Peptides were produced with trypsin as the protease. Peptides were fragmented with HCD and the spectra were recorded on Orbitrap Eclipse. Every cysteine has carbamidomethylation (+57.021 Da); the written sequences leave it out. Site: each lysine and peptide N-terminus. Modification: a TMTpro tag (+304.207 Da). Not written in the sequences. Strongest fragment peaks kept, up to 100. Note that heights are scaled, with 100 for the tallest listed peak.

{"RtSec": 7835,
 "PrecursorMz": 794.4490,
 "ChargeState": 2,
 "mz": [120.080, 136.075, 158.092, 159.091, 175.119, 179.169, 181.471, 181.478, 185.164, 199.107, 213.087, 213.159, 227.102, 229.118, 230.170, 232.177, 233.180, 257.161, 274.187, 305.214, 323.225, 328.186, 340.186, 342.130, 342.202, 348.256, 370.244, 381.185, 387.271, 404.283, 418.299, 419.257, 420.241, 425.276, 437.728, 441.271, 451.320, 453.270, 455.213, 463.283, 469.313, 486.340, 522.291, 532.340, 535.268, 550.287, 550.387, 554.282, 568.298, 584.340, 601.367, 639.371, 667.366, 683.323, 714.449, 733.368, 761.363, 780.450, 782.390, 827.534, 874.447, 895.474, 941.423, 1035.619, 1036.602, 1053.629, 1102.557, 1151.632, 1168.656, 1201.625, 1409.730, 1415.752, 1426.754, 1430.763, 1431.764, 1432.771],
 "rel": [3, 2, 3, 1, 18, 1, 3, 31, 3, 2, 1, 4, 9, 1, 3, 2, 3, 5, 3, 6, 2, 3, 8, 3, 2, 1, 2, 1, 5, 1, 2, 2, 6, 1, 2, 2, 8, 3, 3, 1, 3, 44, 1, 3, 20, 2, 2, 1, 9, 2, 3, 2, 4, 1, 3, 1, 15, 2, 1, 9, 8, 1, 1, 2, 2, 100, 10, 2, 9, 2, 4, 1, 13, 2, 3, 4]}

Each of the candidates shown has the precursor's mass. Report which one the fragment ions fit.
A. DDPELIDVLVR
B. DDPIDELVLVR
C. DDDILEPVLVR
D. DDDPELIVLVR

A. b and y ions matched to peaks: 15 for A, 10 for B, 10 for C and 10 for D.

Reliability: very high, 99%
Labelled peaks: 175.12: y1, 274.19: y2, 387.27: y3, 486.34: y4, 601.37: y5, 714.45: y6, 827.53: y7, 1053.63: y9, 1168.66: y10, 420.24: b1, 535.27: b2, 761.36: b4, 874.45: b5, 1102.56: b7, 1201.63: b8, 158.09: y1-NH3, 257.16: y2-NH3, 370.24: y3-NH3, 469.31: y4-NH3, 584.34: y5-NH3, 1035.62: y9-H2O, 1036.60: y9-NH3, 1151.63: y10-NH3, 733.37: a4, 185.16: int. VL-CO, 199.11: int. PE-CO, 213.09: int. DP, 213.16: int. VL, 227.10: int. PE, 229.12: int. ID, 328.19: int. IDV, 340.19: int. PEL, 342.13: int. DPE, 342.20: int. LID, 441.27: int. LIDV, 453.27: int. PELI, 455.21: int. DPEL, 568.30: int. PELID, 667.37: int. PELIDV, 305.21: intact tag